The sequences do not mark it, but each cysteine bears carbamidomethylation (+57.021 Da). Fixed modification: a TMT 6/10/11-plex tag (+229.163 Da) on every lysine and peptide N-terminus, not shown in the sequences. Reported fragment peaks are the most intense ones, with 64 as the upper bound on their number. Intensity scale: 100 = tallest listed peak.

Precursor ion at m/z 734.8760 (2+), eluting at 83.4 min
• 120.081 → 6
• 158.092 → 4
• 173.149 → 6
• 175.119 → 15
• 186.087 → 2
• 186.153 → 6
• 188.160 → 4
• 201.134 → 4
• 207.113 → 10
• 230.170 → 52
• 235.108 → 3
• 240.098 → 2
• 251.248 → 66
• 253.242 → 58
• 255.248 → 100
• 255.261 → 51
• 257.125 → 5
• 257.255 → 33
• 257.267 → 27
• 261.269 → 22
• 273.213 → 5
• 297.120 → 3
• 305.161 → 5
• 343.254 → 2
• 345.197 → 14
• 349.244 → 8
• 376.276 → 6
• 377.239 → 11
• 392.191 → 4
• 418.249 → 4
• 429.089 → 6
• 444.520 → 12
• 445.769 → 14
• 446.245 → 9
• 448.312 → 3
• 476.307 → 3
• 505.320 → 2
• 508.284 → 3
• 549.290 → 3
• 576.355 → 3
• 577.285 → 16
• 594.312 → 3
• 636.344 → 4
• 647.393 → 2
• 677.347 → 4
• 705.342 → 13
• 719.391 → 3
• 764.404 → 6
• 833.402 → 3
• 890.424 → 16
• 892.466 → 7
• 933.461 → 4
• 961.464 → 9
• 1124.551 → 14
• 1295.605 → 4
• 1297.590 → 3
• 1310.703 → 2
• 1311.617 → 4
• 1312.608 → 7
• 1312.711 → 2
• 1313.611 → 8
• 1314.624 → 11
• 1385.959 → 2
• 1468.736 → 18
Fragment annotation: y1 +R = 175.12 | y4 +VSF = 508.28 | y6 +GA = 636.34 | y7 +Q = 764.40 | y8 +Q = 892.47 | y10 +TM = 1124.55 | b1 +D = 345.20 | b2 +T = 446.25 | b3 +M = 577.29 | b4 +Q = 705.34 | b5 +Q = 833.40 | b6 +G = 890.42 | b7 +A = 961.46 | y1-NH3 = 158.09 | y2-NH3 = 305.16 | y3-NH3 = 392.19 | a2 = 418.25 | a3 = 549.29 | a4 = 677.35 | a7 = 933.46 | prec = 1468.74 | int(QGA) = 257.13 | immonium F = 120.08 | cleaved tag = 230.17
Sequence: DTMQQGAVSFR (99%)
Modifications: only the fixed ones | Calculated monoisotopic mass: 1467.7343 Da | Explained intensity: 31% | Bond coverage: 8 of 10 | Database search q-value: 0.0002 | Protein's organism: Cyprinodon variegatus | Order not fixed by the main ion series: V8-F10

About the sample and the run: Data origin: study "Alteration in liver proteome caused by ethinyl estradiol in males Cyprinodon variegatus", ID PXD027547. The sample is from Cyprinodon variegatus. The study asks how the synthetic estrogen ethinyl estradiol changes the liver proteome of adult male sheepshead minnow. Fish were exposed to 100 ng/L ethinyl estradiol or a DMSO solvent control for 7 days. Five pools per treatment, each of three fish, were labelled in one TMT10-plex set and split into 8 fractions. Sample conditions: run type: fraction series; material: liver; sex: male; TMT mix: 5 ethinyl estradiol 100 ng/L pools and 5 solvent control (DMSO) pools; time: 7 days exposure. Proteolysis: trypsin. Acquisition was done on LTQ Orbitrap Elite.